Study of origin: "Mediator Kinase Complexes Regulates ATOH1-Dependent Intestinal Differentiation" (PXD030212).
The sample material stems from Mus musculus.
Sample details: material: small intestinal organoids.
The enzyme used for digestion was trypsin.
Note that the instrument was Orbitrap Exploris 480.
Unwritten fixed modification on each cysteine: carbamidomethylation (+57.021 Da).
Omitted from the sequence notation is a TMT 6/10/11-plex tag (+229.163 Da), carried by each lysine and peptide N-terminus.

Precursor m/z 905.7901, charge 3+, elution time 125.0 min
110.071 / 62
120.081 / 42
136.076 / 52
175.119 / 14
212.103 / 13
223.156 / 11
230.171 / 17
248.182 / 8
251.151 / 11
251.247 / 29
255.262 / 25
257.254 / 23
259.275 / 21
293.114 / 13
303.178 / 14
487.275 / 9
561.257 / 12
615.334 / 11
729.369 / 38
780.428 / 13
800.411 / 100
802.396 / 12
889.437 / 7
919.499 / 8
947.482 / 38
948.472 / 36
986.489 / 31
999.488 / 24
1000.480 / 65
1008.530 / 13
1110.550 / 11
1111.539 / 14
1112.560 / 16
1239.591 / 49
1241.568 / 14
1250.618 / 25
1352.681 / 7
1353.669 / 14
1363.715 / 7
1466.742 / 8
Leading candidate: EQQNAFYEILHLPNLN[Deamidated]EEQR (tentative); or EQQNAFYEILHLPN[Deamidated]LNEEQR (doubtful)
From protein: Immunoglobulin G-binding protein A (spa, P38507)
Protein's organism: Staphylococcus aureus
Measured neutral mass: 2714.348 Da
Assignments for the first candidate:
- b5, 800.411
- y8, 1000.480
- imm H, 110.071
- imm Y, 136.076
- b8, 1239.591
- imm F, 120.081
- b4, 729.369
- b6, 947.482
- y10, 1250.618
- intact tag, 230.171
- y2, 303.178
- y1, 175.119
- internal-YE, 293.114
- internal-PN, 212.103
- y4, 561.257
- internal-LH, 251.151
- b7, 1110.550
- internal-LH-CO, 223.156
- b3, 615.334
- b2, 487.275
- b9, 1352.681
- y11, 1363.715